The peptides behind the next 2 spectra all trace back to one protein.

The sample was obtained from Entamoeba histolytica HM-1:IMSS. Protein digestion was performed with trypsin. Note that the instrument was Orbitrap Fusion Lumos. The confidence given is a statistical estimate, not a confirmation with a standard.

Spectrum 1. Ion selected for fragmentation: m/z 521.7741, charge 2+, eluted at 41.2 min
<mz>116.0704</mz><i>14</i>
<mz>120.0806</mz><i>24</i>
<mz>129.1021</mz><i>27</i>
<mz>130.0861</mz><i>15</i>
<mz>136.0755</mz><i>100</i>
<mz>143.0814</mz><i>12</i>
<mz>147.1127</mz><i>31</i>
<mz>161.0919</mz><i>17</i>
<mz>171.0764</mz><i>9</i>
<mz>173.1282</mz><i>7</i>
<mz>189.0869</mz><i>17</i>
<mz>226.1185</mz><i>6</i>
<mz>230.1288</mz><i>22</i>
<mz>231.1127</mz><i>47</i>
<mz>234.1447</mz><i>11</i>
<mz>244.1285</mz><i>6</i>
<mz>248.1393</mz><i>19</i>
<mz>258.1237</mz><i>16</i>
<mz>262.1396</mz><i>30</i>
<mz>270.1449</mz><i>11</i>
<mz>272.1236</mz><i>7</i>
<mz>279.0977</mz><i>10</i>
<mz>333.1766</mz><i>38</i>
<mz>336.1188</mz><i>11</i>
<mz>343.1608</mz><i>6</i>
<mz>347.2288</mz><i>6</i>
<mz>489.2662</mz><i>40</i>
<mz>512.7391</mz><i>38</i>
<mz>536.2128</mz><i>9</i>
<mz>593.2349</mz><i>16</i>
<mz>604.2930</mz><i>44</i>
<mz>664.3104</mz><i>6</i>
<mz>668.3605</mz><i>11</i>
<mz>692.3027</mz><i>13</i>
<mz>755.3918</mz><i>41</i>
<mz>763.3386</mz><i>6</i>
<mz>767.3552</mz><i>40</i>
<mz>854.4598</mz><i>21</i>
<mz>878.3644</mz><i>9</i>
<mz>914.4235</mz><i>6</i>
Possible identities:
* STVSSSFISK: near certain
Peak annotations:
120.0806  immonium F
129.1021  y1-18
130.0861  y1-17
147.1127  y1
161.0919  a2
171.0764  b2-18
189.0869  b2
234.1447  y2
270.1449  b3-18
347.2288  y3
668.3605  y6
755.3918  y7
854.4598  y8
Likely also present: QFYDGVADK, charge 2, m/z 521.75; its peaks: y2 262.1396, y3 333.1766, y5 489.2662, y6 604.2930, y7 767.3552, y8 914.4235

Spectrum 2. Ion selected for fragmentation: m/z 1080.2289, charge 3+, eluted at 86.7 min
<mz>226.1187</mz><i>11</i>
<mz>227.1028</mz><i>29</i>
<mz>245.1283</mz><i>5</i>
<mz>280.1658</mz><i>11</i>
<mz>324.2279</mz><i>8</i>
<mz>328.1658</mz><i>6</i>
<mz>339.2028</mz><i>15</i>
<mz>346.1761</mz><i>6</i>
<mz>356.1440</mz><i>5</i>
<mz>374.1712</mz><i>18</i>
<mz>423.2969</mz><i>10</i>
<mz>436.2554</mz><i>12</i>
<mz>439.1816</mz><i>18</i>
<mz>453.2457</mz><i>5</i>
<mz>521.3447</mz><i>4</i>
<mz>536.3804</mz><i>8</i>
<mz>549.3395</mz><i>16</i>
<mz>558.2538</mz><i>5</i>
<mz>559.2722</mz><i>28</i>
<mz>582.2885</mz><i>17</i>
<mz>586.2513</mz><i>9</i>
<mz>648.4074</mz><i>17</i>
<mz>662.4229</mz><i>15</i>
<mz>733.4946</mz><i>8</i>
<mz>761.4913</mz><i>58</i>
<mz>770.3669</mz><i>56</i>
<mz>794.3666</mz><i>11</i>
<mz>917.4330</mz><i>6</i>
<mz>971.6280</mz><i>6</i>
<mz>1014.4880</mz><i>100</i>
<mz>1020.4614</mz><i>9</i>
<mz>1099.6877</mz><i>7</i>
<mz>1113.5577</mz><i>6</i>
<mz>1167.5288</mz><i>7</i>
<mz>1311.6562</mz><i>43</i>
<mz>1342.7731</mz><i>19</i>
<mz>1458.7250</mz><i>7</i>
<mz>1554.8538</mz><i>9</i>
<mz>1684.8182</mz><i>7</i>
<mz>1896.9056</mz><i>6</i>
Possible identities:
* LPQPILVPLQNEPDPEFPTVPFPNPEEGK: near certain
Peak annotations:
226.1187  int. PQ
227.1028  int. EP
245.1283  int. FP
324.2279  int. PIL
328.1658  int. FPT-18
339.2028  b3
346.1761  int. FPT
356.1440  int. PEE
374.1712  int. PEF
423.2969  int. PILV
436.2554  b4
439.1816  int. EPDP
453.2457  int. PLQN
521.3447  a5
549.3395  b5
559.2722  y5
582.2885  int. PLQNE
586.2513  int. PDPEF
648.4074  int. PQPILV
662.4229  b6
733.4946  a7
761.4913  b7
770.3669  y7
917.4330  y8
971.6280  b9
1014.4880  y9
1099.6877  b10
1113.5577  y10
1311.6562  y12
1342.7731  b12
1458.7250  y13
1554.8538  b14
1684.8182  y15
1896.9056  y17

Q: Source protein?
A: Phosphoglucomutase/phosphomannomutase family protein (EHI_185280, C4M3Z6).

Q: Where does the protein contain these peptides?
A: LPQPILVPLQNEPDPEFPTVPFPNPEEGK (261-289), STVSSSFISK (361-370).

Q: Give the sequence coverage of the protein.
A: 39 of 594 residues; coverage 7%.